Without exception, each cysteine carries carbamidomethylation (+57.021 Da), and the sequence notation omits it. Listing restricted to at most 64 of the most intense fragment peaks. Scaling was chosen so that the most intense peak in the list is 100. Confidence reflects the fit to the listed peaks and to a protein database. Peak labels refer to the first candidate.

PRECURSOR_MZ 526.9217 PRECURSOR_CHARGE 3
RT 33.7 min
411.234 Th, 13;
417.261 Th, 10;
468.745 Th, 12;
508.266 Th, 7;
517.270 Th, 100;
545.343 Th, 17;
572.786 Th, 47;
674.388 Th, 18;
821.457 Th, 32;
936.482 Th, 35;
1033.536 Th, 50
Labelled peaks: 936.482 is y8, 468.745 is y8^2, 1033.536 is y9, 517.270 is y9^2, 508.266 is y9-H2O^2
Candidates, best first:
#1 MESTPPTEAFAELR, 60%
Observed mass: 1577.743 Da

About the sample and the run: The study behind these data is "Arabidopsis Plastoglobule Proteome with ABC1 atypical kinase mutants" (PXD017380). Source organism: Arabidopsis thaliana. Sample details: strain: Col-0; time: 2.5 weeks growth; medium: soil, 16 hour photoperiod. The proteins had been digested by trypsin. Recorded on Q Exactive.